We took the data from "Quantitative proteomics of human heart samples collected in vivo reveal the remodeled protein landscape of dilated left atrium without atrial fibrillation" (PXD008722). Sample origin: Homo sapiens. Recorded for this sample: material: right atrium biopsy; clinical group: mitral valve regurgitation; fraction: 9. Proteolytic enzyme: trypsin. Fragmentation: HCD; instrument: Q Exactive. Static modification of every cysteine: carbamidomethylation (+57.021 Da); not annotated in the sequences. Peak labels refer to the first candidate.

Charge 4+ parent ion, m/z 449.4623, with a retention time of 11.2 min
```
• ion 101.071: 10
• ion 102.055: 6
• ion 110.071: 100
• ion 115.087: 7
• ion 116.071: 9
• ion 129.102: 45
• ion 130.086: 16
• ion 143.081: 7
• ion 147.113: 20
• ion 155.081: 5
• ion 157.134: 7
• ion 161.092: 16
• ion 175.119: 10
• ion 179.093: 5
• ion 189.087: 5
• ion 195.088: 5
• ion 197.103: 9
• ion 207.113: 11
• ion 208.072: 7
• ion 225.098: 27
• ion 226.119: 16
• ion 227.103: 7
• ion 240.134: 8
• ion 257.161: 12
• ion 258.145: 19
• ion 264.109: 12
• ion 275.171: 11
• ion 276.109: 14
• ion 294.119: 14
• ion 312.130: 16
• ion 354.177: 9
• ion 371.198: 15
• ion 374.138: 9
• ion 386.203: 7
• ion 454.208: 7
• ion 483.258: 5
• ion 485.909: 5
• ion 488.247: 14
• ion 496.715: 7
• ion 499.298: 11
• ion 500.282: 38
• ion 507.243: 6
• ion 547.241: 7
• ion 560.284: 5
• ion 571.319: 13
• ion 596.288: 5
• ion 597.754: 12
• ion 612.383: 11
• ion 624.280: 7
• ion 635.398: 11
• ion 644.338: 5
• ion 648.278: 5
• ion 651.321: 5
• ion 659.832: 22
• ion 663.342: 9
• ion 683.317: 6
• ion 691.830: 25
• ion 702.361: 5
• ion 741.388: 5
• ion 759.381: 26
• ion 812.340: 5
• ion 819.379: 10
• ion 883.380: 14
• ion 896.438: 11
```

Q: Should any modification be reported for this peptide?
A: Yes, modified as follows: oxidation on M7.

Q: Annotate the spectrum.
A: y1 +K at 147.113; y2 +Q at 275.171; y4 +PQ at 500.282; y5 +A at 571.319; y6 +M at 702.361; y7 +G at 759.381; y8 +H at 896.438; y12^2 at 691.830; y13^3 +H at 507.243; b2 +TS at 189.087; b10^2 at 547.241; b12^2 +MA at 648.278; y1-H2O at 129.102; y1-NH3 at 130.086; y2-H2O at 257.161; y2-NH3 at 258.145; y3-NH3 at 386.203; y4-NH3 at 483.258; y12-CH4SO^2 at 659.832; y12-NH3^2 at 683.317; a2 at 161.092; internal HG at 195.088; internal SH-CO at 197.103; internal SH at 225.098; internal PQ at 226.119; internal PE at 227.103; internal SSH-H2O at 294.119; internal SSH at 312.130; internal PQQ at 354.177; internal PEM(ox) at 374.138; internal PEM(ox)LH at 624.280; imm Q at 101.071; imm E at 102.055; imm H at 110.071

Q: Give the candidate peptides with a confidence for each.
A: TSSHPEM(ox)LHGMAPQQK
Assignment confidence: 0.99
Also possible: none

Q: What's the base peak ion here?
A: Assignment for m/z 110.071: imm H, i.e. the immonium ion of histidine.

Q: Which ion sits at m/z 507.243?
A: Ion y13^3 is the peak at m/z 507.243: the last 13 residues (HPEMLHGMAPQQK), charge 3+.

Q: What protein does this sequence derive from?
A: Muscular LMNA-interacting protein (MLIP, Q5VWP3), residues 197 to 212.